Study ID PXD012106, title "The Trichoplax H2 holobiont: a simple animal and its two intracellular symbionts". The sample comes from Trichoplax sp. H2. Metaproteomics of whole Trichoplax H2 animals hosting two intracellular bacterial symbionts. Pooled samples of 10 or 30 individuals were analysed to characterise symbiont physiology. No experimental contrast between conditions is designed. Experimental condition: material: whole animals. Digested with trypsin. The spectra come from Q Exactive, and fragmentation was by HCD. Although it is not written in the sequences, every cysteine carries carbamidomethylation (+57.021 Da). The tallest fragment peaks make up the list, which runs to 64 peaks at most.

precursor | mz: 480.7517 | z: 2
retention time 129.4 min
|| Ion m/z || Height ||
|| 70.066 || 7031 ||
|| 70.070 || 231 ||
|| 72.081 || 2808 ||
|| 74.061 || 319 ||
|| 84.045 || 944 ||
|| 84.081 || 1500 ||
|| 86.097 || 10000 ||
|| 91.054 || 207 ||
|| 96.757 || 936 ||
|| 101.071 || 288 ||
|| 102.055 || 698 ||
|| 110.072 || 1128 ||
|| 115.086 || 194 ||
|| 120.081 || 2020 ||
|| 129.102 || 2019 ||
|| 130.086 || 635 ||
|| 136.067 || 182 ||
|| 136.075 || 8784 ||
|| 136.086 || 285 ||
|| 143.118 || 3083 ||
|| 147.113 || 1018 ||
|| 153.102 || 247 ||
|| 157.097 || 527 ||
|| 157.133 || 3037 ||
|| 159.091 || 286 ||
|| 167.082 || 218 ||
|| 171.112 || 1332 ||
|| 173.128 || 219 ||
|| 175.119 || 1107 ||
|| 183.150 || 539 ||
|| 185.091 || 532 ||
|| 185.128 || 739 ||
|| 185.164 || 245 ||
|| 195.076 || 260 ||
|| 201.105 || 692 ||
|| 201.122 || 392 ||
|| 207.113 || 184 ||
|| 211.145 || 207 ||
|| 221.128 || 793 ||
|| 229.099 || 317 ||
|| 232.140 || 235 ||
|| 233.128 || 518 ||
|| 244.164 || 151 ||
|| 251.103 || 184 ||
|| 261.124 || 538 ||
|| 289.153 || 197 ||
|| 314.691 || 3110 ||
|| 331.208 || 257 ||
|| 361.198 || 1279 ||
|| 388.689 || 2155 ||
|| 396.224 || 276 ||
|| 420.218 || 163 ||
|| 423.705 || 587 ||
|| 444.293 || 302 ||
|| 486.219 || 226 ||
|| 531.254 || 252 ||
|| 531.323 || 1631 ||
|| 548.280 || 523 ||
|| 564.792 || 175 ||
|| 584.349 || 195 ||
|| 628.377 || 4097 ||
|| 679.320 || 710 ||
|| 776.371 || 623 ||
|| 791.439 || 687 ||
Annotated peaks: y1 +K 147.113, y3 +SW 420.218, y4 +Q 548.280, y5 +M 679.320, y6 +P 776.371, y6²⁺ 388.689, b2 +AL 185.128, y1-H2O 129.102, y1-NH3 130.086, y4-NH3 531.254, a2 157.133, imm P 70.066, imm Q-NH3 84.045, imm K-NH3 84.081, imm L/I 86.097, imm Q 101.071, imm W 159.091
Shortlist:
1) ALPMQSWK	0.99
Modifications: none; Calculated mass: 959.4899 Da; Precursor mass error: -1.1 ppm; Matched intensity: 42%; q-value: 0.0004; Source protein: JmjC domain-containing protein (TRIADDRAFT_57499, B3RZL4); Residues: 389-396; Precursor neutral mass: 959.489 Da